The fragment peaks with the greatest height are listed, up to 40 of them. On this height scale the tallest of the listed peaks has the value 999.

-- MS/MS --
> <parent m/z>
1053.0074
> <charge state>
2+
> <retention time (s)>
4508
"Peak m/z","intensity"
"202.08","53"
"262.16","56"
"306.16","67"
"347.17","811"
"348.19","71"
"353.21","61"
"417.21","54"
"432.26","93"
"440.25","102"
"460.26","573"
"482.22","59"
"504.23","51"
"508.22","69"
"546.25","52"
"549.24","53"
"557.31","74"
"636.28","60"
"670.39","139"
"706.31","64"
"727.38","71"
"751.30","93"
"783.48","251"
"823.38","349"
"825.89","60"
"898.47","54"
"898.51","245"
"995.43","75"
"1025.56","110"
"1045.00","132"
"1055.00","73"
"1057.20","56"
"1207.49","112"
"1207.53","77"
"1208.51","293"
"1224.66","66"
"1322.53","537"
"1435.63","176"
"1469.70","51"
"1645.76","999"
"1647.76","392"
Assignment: AQFLPLLDPDLMDGASDMR
Certainty: 0.99
Elemental formula: C91H145N23O30S2; Bonds covered: 11 of 18; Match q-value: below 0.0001; Measured neutral mass: 2104.000 Da; Order taken from the database: A1-F3, P9-D10, L11-M12, G14-A15, S16-D17, M18-R19
Peak labels: 306.16: y2, 508.22: y4, 636.28: y6, 751.30: y7, 995.43: y9, 1207.49: y11, 1322.53: y12, 1435.63: y13, 1645.76: y15, 823.38: y15++, 347.17: b3, 460.26: b4, 557.31: b5, 670.39: b6, 783.48: b7, 898.51: b8, 432.26: a4

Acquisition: Sample organism: Arabidopsis thaliana. Recorded for this sample: extract: IgG bead affinity purification, in-gel tryptic digest. Enzymatic digestion was performed using trypsin. The mass spectrometer used for acquisition was maXis.